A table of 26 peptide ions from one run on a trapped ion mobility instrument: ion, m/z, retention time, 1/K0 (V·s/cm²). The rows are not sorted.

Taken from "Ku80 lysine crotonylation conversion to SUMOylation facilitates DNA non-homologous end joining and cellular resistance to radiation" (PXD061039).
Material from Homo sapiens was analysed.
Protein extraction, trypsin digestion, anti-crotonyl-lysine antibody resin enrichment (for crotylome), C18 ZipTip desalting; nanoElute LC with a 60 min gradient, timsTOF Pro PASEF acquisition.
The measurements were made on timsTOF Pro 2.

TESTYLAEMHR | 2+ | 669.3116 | 13.9 min | 0.989
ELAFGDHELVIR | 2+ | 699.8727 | 41.8 min | 1.018
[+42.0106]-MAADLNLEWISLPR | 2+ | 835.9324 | 57.2 min | 1.086
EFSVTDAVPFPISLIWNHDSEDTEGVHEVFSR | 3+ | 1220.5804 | 84.1 min | 1.132
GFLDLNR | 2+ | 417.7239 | 32.7 min | 0.785
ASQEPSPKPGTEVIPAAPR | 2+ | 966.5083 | 19.9 min | 1.154
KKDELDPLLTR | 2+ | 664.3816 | 17.2 min | 0.980
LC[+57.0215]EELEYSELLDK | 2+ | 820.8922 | 51.7 min | 1.076
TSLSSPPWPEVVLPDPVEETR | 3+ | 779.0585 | 77.2 min | 0.928
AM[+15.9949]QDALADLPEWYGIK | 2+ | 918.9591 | 68.0 min | 1.141
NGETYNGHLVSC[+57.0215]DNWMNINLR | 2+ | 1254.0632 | 52.1 min | 1.279
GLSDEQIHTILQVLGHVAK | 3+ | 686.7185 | 74.4 min | 0.957
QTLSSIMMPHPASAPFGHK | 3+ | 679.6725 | 38.0 min | 0.922
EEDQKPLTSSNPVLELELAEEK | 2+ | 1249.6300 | 55.9 min | 1.326
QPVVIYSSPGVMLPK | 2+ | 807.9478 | 51.8 min | 1.091
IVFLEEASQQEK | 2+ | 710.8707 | 34.3 min | 0.996
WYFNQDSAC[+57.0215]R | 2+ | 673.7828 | 26.0 min | 0.944
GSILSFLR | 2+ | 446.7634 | 55.8 min | 0.818
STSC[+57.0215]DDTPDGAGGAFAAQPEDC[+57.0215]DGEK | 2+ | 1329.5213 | 23.1 min | 1.275
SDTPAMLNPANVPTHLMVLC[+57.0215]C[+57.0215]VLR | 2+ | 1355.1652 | 78.7 min | 1.348
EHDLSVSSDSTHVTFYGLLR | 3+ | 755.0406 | 49.9 min | 0.932
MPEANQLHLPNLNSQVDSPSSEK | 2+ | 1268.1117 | 43.9 min | 1.287
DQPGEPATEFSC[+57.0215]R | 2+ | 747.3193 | 18.3 min | 0.987
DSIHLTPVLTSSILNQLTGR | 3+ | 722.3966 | 79.0 min | 0.912
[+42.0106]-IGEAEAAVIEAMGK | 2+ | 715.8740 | 55.4 min | 1.059
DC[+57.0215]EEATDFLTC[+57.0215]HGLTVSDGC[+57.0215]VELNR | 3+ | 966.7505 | 60.4 min | 1.016